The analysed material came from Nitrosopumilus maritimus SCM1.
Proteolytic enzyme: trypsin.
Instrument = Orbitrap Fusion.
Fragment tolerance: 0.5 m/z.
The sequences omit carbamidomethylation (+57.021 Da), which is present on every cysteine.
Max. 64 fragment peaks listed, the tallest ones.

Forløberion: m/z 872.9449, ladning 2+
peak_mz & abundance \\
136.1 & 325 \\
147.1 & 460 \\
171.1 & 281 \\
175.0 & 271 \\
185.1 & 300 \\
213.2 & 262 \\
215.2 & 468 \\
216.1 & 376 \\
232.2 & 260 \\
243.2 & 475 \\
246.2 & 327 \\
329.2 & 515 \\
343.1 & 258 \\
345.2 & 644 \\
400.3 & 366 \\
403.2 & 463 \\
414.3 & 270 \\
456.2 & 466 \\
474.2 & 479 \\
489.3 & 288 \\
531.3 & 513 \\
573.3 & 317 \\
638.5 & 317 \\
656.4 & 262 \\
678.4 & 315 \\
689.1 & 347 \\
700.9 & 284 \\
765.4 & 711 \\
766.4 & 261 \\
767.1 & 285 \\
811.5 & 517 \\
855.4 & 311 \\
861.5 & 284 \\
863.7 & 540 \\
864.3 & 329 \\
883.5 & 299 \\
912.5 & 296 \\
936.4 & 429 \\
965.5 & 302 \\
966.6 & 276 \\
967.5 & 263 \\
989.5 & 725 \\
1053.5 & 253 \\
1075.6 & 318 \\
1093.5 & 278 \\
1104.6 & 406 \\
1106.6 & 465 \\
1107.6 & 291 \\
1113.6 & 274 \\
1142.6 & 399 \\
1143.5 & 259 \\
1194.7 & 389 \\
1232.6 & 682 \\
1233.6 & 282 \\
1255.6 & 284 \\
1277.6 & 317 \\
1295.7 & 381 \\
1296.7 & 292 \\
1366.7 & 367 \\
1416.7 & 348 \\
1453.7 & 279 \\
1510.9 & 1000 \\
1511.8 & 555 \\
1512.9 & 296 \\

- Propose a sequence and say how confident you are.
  {"TNIALGADPELCEITK": "high"}

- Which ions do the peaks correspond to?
  y1 (147.1), b3 (329.2), b4 (400.3), y14++ (765.4), p-H2O++ (863.7), b10-NH3 (965.5), y8 (989.5), y9 (1104.6), y11 (1232.6), y11 isotope (1233.6), b12 (1255.6), b13-H2O (1366.7), y13 (1416.7)

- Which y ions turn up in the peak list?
  y1, y8, y9, y11, y13 and y14.

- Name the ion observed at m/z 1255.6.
  Ion b12 is the peak at m/z 1255.6: the first 12 residues (TNIALGADPELC), charge 1+.

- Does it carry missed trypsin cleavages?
  Zero missed sites.